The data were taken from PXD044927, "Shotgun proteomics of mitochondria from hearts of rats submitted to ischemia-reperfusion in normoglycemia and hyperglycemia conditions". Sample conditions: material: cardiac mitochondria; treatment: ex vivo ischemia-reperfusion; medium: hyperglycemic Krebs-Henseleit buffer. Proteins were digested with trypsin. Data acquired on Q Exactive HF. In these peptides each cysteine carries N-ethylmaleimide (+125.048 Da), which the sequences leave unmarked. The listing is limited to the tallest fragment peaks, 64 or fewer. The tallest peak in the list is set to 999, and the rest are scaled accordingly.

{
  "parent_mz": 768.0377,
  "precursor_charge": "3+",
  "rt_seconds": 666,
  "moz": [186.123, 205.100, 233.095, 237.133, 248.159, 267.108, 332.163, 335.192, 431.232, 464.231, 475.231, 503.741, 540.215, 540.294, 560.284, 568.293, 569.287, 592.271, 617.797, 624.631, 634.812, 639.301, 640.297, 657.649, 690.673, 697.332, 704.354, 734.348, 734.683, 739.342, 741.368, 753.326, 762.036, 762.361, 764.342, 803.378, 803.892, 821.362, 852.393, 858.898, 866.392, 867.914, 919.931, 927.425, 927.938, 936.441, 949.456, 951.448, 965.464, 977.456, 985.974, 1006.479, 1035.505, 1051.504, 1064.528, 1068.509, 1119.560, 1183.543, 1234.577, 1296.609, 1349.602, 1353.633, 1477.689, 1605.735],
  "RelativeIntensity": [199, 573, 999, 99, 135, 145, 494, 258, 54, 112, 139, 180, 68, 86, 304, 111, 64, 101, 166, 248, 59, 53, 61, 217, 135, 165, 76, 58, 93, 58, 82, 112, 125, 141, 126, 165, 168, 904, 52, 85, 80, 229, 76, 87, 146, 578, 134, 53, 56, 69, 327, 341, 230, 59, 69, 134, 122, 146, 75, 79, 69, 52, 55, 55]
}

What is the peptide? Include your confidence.
TMVVHEKQDDLGKGGNEESTK
Probability correct: 0.99
Next best: none

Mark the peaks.
mz,ion
186.123,internal-GK
205.100,a2
233.095,b2
237.133,internal-VH
248.159,y2
267.108,internal-HE
332.163,b3
335.192,y3
431.232,b4
464.231,y4
475.231,y9^2
503.741,y10^2
540.294,a5
560.284,y11^2
568.293,b5
592.271,b10^2
617.797,y12^2
640.297,b11-NH3^2
657.649,y18^3
690.673,y19^3
697.332,b6
734.348,y20^3
734.683,y20^3 iso1
739.342,y14^2
741.368,b13^2
762.036,precursor-H2O^3
762.361,precursor-NH3^3
764.342,y7
803.378,y15^2
821.362,y8
858.898,y16-H2O^2
867.914,y16^2
919.931,b17^2
927.425,y17-H2O^2
927.938,y17-NH3^2
936.441,y17^2
949.456,y9
977.456,y18-NH3^2
985.974,y18^2
1006.479,y10
1035.505,y19^2
1051.504,b9-NH3
1068.509,b9
1119.560,y11
1183.543,b10
1234.577,y12
1296.609,b11
1349.602,y13
1353.633,b12
1477.689,y14